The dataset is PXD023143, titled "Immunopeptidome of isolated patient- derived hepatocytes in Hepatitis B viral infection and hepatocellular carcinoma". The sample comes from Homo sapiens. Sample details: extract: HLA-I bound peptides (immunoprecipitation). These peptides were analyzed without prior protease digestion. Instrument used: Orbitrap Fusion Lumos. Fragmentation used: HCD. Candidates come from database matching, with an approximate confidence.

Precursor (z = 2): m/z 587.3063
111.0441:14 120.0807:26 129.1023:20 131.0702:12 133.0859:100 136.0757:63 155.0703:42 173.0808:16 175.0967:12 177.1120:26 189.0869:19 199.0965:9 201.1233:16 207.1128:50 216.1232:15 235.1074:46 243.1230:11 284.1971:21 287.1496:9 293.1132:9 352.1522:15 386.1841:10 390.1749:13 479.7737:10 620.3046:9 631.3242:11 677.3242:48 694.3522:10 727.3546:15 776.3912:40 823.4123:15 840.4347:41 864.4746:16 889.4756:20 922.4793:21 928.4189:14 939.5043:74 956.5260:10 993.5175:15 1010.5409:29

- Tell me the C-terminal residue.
  That is tyrosine (Y).

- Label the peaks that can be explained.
  120.08 immonium F
136.08 immonium Y
207.11 a2
235.11 b2
284.20 int(AVI)
293.11 y2-NH3
390.17 int(FNQ)
727.35 y5
823.41 y6-NH3
840.43 y6
864.47 b7
922.48 y7-NH3
939.50 y7
993.52 y8-NH3
1010.54 y8

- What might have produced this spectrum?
  * YAVIRFNQY, 95%

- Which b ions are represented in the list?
  b2 and b7.

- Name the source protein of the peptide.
  Ethanolamine kinase 2 (ETNK2, Q9NVF9), residues 364 to 372.

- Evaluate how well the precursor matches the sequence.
  The calculated m/z comes out at 587.3062, for an error of +0.2 ppm.

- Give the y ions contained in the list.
  y5, y6, y7 and y8.